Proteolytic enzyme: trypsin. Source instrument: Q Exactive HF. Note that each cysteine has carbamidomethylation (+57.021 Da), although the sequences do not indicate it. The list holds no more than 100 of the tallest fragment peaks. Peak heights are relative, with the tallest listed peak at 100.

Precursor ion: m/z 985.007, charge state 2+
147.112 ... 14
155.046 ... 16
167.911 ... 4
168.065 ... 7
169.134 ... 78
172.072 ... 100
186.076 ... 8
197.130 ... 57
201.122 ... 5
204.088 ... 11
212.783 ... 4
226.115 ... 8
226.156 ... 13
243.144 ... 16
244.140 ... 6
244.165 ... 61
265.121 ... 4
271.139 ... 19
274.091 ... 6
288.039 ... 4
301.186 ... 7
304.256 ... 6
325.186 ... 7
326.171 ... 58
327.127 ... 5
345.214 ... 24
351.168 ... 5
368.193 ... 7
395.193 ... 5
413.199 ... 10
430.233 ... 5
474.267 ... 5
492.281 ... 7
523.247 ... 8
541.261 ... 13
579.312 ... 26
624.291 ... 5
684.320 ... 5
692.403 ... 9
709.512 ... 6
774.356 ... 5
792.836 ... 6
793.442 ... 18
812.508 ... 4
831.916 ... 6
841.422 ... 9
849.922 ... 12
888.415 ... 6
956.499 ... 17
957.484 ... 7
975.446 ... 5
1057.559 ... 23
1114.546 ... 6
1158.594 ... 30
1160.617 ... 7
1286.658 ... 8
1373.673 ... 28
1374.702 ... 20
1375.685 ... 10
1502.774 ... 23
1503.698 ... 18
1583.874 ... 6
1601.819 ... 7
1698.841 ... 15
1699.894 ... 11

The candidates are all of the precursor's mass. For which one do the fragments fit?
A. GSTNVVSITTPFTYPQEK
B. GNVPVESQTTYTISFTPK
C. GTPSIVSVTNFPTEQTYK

GNVPVESQTTYTISFTPK, labeled B. b and y ions matched to peaks: 3 for A, 18 for B and 2 for C.

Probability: 0.90
Fragment matches: y1 147.11; y2 244.17; y3 345.21; y4 492.28; y5 579.31; y6 692.40; y7 793.44; y8 956.50; y9 1057.56; y10 1158.59; y11 1286.66; y12 1373.67; y14 1601.82; y15 1698.84; y15++ 849.92; b2 172.07; b3 271.14; b4 368.19; y2-H2O 226.16; y4-H2O 474.27; y15-NH3++ 841.42; b2-NH3 155.05; b4-NH3 351.17; a3 243.14; int. VP-CO 169.13; int. VP 197.13; int. IS 201.12; int. PVE 326.17; int. PVES 413.20; int. PVESQ 541.26